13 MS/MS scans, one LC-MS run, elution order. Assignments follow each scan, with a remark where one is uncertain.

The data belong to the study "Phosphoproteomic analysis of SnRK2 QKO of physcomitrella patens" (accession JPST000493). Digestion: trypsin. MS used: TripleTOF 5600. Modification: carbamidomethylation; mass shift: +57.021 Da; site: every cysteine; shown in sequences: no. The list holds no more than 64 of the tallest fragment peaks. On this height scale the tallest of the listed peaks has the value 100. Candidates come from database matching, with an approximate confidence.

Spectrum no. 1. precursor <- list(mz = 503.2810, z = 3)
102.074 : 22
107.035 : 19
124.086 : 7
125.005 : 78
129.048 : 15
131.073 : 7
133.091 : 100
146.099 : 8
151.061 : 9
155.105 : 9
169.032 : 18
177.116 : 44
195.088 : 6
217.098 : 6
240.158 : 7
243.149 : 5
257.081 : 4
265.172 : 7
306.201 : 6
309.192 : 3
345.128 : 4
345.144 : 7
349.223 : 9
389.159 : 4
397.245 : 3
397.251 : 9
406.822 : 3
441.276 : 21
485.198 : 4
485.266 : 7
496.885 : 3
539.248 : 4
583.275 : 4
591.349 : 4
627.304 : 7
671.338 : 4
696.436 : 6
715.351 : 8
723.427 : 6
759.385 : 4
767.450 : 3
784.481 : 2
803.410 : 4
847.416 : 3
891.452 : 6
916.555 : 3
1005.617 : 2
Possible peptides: unassigned

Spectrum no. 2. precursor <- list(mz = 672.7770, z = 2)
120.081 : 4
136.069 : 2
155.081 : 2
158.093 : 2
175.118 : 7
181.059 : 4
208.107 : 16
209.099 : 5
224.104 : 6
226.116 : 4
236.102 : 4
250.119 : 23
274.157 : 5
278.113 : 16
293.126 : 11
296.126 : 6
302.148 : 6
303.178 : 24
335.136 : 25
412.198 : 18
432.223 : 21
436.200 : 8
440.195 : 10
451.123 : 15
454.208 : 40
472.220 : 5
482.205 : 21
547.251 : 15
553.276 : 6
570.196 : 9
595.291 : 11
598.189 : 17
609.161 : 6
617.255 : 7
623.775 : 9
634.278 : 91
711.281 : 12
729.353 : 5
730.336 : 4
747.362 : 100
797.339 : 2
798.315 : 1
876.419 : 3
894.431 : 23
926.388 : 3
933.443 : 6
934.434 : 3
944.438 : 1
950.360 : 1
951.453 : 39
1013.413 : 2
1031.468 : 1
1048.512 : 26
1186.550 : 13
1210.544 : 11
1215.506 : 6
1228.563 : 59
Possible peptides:
1) [Acetyl]-SS[Phospho]PGFLSDEQR, good
Monoisotopic mass: 1343.5395 Da; Mass error: -0.0 ppm; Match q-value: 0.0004
Peak annotations: y1 175.118, y2 303.178, y3 432.223, y4 547.251, y5 634.278, y6 747.362, y7 894.431, y8 951.453, y9 1048.512, y10 1215.506, b4 451.123, b5 598.189, b6 711.281, b7 798.315, y1-NH3 158.093, y5-NH3 617.255, y6-H2O 729.353, y6-NH3 730.336, y7-H2O 876.419, y8-H2O 933.443, y8-NH3 934.434, y9-NH3 1031.468, b3-H3PO4 296.126, a5 570.196, internal PG 155.081, internal PGF 302.148, immonium F 120.081

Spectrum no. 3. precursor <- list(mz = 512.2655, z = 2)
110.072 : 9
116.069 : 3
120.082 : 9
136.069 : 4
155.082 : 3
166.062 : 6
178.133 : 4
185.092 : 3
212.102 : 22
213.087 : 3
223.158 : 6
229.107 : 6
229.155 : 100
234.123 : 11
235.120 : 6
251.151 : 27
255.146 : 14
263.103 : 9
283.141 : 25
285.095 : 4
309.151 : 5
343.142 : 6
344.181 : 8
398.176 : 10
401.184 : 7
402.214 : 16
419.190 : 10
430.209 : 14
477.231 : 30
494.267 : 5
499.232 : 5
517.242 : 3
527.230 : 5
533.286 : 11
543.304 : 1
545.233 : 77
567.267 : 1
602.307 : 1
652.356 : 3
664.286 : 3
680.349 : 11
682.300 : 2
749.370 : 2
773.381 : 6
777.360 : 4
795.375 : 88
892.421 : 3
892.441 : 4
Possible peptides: no confident match

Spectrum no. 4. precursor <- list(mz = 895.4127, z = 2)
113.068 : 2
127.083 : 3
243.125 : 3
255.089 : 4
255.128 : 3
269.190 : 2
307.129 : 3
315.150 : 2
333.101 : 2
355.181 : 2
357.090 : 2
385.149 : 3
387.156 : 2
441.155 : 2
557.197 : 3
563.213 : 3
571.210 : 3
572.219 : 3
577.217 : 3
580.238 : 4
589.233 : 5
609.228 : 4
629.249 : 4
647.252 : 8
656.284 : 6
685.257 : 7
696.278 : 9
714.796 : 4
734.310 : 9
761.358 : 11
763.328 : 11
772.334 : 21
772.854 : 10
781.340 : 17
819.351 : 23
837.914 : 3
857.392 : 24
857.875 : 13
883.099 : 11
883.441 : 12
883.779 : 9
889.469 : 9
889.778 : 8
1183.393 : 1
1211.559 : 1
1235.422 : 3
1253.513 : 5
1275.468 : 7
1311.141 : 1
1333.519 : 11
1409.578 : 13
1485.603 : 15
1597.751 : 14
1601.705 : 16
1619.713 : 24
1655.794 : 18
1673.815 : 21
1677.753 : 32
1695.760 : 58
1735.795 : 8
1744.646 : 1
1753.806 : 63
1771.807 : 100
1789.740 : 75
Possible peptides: unassigned

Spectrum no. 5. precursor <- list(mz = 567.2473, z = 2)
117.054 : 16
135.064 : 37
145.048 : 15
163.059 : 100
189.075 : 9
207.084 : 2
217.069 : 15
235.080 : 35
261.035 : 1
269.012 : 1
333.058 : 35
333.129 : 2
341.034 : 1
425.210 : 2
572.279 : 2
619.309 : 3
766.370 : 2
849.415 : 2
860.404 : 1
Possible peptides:
1) VST[Phospho]FGASEQK, fair
2) VS[Phospho]TFGASEQK, speculative
Same sequence; the site is what is uncertain.
Peak annotations for the leading candidate: y6 619.309, y7 766.370, y8-H3PO4 849.415, y8-H3PO4++ 425.210

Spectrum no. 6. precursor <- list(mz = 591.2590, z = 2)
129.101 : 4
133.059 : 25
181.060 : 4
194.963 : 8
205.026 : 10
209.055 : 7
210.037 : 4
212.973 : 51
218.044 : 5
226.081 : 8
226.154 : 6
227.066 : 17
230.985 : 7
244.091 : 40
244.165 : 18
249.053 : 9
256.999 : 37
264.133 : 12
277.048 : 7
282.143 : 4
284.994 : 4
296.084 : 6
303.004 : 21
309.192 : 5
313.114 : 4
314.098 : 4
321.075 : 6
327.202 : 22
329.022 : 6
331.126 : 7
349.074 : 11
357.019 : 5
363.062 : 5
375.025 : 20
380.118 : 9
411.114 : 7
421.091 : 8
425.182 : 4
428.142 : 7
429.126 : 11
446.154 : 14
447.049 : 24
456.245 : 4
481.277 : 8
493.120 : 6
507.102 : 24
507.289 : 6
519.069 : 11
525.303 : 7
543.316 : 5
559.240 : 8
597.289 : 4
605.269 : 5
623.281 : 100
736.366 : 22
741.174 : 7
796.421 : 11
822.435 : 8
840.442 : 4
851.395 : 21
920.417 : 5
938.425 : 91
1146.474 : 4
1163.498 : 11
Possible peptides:
1) DQSDIPTT[Phospho]PK, firm
Monoisotopic mass: 1180.5013 Da; Mass error: +1.8 ppm; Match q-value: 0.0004
Peak annotations: y2 244.165, y3 425.182, y5 623.281, y6 736.366, y7 851.395, y8 938.425, b2 244.091, b3 331.126, b4 446.154, b5 559.240, y1-H2O 129.101, y2-H2O 226.154, y3-H3PO4 327.202, y5-H3PO4 525.303, y5-H2O 605.269, y8-H3PO4 840.442, y8-H2O 920.417, b2-H2O 226.081, b2-NH3 227.066, b3-H2O 313.114, b3-NH3 314.098, b4-H2O 428.142, b4-NH3 429.126

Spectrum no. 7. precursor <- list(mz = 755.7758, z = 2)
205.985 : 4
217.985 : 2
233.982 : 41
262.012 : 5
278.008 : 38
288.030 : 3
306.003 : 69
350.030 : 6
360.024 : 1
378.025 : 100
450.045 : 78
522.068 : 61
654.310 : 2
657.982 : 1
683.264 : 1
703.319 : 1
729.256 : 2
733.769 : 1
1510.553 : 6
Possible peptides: unidentified

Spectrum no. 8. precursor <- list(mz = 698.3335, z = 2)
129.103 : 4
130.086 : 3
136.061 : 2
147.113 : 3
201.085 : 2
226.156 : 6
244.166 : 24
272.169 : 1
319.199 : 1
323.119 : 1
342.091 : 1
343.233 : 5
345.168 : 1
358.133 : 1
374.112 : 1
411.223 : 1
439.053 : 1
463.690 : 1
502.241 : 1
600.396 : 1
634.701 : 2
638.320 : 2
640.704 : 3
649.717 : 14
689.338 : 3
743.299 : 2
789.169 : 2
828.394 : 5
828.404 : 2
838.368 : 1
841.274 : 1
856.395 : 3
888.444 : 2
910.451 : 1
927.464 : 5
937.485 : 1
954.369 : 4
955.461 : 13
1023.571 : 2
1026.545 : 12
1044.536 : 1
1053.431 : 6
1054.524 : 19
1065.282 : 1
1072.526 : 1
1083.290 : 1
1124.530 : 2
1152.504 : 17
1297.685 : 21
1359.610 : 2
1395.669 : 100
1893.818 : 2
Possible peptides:
1) SSNS[Phospho]DRNLVVPK, tentative
2) SS[Phospho]NSDRNLVVPK, speculative
3) S[Phospho]SNSDRNLVVPK, speculative
Same sequence; the site is what is uncertain.
Peak annotations for the leading candidate: y1 147.113, y2 244.166, y3 343.233, b7 841.274, b8 954.369, b9 1053.431, b10 1152.504, y1-H2O 129.103, y1-NH3 130.086, y2-H2O 226.156, b4-H3PO4 358.133, b7-H3PO4 743.299, b8-H3PO4 856.395, b9-H3PO4 955.461, b10-H3PO4 1054.524, parent-H2O++ 689.338, parent 1395.669

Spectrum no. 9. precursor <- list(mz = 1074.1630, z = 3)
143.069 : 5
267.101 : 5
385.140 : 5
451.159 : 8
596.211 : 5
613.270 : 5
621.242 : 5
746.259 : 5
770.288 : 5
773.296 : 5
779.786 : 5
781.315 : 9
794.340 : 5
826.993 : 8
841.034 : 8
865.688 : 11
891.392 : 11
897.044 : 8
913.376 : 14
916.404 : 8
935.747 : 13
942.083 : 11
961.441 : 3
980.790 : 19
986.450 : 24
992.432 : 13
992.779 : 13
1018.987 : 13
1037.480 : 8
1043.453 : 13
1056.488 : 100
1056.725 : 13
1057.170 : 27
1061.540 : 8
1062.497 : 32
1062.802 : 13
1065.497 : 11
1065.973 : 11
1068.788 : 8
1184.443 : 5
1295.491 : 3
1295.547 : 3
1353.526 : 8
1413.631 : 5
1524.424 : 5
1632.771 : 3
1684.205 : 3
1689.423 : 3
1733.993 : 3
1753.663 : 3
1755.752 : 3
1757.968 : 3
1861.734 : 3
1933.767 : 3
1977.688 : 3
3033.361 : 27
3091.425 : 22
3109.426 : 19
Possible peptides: no confident match

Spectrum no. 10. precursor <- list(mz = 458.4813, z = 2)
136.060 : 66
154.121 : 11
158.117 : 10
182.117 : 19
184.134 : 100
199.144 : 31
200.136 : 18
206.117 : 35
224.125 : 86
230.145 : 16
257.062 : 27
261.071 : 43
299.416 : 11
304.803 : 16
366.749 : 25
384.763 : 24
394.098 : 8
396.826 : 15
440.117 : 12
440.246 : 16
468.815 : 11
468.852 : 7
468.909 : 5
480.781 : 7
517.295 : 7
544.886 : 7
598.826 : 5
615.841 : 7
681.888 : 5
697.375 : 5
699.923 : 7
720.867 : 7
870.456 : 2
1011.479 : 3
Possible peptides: not identified

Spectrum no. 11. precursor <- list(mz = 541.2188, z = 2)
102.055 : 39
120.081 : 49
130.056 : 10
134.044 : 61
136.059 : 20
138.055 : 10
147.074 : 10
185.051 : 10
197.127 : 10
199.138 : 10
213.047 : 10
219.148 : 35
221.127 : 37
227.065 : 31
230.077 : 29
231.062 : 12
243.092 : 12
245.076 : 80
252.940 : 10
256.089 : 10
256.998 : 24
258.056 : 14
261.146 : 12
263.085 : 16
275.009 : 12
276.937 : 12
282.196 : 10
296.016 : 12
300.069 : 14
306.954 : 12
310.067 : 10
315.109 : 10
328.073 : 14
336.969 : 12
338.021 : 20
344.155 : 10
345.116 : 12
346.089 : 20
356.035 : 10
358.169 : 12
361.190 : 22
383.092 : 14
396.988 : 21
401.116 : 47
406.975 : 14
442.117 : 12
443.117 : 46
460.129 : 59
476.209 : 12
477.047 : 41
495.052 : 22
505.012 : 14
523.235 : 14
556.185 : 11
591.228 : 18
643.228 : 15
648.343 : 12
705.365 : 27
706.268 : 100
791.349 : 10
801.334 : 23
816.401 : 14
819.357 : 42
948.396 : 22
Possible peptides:
1) FVNDDDIED, firm
Monoisotopic mass: 1080.4247 Da; Mass error: -1.6 ppm; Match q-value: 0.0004
Peak annotations: y1 134.044, y2 263.085, b3 361.190, b4 476.209, b6 706.268, b7 819.357, b8 948.396, y2-H2O 245.076, b3-NH3 344.155, b7-H2O 801.334, a2 219.148, internal DDD 346.089, internal NDDD 460.129, immonium E 102.055, immonium F 120.081

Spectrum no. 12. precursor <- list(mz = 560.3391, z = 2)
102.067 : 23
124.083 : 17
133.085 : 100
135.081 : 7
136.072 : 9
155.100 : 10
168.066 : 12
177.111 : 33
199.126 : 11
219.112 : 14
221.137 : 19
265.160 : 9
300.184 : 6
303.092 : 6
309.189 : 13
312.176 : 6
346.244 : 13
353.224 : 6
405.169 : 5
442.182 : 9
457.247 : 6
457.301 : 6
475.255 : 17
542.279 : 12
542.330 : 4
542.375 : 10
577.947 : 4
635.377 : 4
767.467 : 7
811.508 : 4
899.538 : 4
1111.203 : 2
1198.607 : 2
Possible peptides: none found

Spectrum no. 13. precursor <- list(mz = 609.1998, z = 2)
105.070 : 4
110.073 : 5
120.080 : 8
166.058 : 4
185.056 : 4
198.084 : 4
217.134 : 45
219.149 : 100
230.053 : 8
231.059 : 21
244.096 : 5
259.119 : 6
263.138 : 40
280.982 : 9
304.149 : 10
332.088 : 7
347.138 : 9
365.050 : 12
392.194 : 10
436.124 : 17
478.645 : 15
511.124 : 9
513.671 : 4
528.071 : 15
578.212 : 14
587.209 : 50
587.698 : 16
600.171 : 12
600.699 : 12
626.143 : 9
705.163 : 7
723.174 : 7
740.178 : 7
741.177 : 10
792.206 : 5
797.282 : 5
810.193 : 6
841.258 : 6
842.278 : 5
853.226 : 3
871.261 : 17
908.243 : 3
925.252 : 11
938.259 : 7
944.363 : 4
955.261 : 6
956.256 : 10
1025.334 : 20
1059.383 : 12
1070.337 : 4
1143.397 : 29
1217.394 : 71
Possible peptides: unassigned